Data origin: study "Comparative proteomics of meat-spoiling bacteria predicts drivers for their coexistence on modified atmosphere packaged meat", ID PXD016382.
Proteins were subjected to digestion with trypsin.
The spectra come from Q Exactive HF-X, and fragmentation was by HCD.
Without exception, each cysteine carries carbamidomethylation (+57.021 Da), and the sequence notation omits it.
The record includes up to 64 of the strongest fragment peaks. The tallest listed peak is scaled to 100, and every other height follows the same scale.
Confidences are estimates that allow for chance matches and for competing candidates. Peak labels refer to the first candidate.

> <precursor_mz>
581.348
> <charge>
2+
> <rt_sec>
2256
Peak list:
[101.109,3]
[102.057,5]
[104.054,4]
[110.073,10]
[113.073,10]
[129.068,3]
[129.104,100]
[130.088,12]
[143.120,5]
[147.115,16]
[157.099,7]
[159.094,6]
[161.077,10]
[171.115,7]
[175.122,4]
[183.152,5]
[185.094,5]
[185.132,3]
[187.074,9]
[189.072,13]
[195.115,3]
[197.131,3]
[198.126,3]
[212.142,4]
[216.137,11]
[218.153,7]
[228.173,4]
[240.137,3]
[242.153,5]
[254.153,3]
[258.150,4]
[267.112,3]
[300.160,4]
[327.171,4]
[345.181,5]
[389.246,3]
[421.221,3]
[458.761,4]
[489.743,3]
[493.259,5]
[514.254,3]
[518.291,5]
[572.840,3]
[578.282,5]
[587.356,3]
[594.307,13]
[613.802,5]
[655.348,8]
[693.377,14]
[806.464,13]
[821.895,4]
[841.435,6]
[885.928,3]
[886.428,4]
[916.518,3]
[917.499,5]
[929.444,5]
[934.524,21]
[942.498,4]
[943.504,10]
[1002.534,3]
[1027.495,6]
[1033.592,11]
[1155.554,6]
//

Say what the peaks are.
934.524	y8
693.377	y6
806.464	y7
594.307	y5
1033.592	y9
493.259	y4
917.499	y8-NH3
458.761	y8-H2O++
175.122	y1
228.173	b2
916.518	y8-H2O
572.840	prec-NH3++
101.109	a1

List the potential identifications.
KVQLVTGFNR, confident

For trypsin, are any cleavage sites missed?
The enzyme failed to cut after K1, giving a count of 1.

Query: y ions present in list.
y1, y4, y5, y6, y7, y8 and y9.

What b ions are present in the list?
b2.

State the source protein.
Gfo/Idh/MocA family oxidoreductase (MX635_01145, A0AAW8R7F9, Carnobacterium divergens), residues 114 to 123; the same sequence is also encoded elsewhere (other genes: 1).